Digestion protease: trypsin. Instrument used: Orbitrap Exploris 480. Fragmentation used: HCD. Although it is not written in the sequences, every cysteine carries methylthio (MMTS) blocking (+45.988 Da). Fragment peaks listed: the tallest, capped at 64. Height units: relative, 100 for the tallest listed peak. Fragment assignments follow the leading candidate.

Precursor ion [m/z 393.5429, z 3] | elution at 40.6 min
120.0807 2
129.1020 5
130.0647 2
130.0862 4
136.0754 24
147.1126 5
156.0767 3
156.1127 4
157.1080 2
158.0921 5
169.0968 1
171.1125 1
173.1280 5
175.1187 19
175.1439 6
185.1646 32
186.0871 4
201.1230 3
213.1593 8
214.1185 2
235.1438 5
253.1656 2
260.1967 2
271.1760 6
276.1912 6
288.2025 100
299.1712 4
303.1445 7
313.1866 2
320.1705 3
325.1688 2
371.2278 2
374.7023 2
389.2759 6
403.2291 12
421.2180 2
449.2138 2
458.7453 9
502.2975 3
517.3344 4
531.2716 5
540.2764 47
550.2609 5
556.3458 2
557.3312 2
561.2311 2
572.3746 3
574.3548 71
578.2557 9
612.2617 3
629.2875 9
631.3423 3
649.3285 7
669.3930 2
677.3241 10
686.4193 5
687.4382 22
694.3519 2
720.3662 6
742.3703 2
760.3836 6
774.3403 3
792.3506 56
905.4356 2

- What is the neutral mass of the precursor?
  1177.607 Da, the result of (m/z minus 1.00728) times 3.

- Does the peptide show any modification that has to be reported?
  None to report.

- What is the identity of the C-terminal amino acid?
  Arginine, symbol R.

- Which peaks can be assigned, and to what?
  * 175.1187 = y1 +R
* 288.2025 = y2 +L
* 403.2291 = y3 +D
* 502.2975 = y4 +V
* 631.3423 = y5 +E
* 760.3836 = y6 +E
* 458.7453 = y7^2 +R
* 540.2764 = y8^2 +Y
* 677.3241 = b5
* 157.1080 = y1-18
* 158.0921 = y1-17
* 271.1760 = y2-17
* 742.3703 = y6-18
* 531.2716 = y8-18^2
* 235.1438 = a2
* 649.3285 = a5
* 320.1705 = YR internal
* 449.2138 = YRE internal
* 578.2557 = YREE internal
* 136.0754 = imm. Y

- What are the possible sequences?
  VYREEVDLR
Confidence: 0.99